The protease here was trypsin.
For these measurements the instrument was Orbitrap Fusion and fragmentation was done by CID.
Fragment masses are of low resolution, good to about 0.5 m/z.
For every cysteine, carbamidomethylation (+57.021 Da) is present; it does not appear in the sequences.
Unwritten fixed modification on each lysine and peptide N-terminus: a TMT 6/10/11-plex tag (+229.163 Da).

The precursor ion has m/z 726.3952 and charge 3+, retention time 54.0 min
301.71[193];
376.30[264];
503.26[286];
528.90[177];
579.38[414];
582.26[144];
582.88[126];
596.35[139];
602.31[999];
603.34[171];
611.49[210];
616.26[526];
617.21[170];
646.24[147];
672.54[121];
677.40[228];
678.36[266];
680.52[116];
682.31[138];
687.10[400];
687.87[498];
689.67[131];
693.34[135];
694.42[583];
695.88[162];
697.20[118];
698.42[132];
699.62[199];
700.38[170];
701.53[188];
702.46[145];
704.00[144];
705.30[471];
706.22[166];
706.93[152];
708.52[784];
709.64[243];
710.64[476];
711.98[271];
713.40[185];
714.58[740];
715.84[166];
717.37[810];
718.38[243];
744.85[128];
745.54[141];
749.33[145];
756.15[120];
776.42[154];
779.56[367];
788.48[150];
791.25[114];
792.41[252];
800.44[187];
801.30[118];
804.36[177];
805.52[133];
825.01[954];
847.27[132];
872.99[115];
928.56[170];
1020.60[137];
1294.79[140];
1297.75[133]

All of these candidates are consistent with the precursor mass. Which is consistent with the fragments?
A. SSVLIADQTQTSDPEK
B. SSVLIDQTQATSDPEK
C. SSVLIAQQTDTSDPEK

(C)
Matched b and y ion counts: 9 for A, 8 for B and 11 for C.

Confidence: firm, 99%
Ions assigned: y3^2+ at 301.71 | y1 at 376.30 | b3 at 503.26 | b8^2+ at 528.90 | b9^2+ at 579.38 | y3 at 602.31 | y3 13C at 603.34 | b4 at 616.26 | b4 13C at 617.21 | b11-H2O^2+ at 678.36 | b11^2+ at 687.87 | y4 at 717.37 | y4 13C at 718.38 | b13-H2O^2+ at 779.56 | b13^2+ at 788.48 | b6 at 800.44 | b6 13C at 801.30 | y5 at 804.36 | b7 at 928.56 | y7 at 1020.60